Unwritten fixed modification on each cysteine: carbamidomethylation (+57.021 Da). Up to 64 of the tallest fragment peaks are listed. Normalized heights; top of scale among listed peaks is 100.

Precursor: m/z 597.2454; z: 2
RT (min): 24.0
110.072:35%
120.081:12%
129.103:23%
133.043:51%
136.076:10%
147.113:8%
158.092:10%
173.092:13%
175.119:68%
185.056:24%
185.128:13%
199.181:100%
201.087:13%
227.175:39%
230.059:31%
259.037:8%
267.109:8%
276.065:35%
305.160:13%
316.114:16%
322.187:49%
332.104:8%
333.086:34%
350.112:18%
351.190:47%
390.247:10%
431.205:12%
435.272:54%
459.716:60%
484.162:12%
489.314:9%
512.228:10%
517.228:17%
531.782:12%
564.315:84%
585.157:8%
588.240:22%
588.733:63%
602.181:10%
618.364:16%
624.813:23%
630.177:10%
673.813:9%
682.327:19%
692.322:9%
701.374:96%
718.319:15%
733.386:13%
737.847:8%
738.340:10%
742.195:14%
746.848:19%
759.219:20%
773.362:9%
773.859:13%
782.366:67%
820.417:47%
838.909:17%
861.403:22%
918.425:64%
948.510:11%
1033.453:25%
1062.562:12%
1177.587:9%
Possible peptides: {"CDGCHEIFR": "99%"}
Elemental formula: C48H72N16O16S2; Error: +0.7 ppm; Intensity explained: 57%; Bonds covered: 8 of 8; Observed mass: 1192.476 Da; Order taken from the database: none
Assignments: 175.119 is y1+; 322.187 is y2+; 435.272 is y3+; 564.315 is y4+; 701.374 is y5+; 351.190 is y5++; 861.403 is y6+; 431.205 is y6++; 918.425 is y7+; 459.716 is y7++; 1033.453 is y8+; 517.228 is y8++; 276.065 is b2+; 333.086 is b3+; 630.177 is b5+; 759.219 is b6+; 158.092 is y1-NH3+; 305.160 is y2-NH3+; 133.043 is a1+; 602.181 is a5+; 588.240 is parent-H2O++; 588.733 is parent-NH3++; 267.109 is internal-HE; 484.162 is internal-GCHE; 110.072 is imm H; 120.081 is imm F

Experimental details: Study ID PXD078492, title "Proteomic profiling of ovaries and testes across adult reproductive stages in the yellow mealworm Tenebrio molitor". Sampled organism(s): Tenebrio molitor. Recorded for this sample: material: ovary; time: 1 days post-eclosion. For digestion, trypsin was used. The mass spectrometer used was Q Exactive HF, with HCD as the fragmentation method.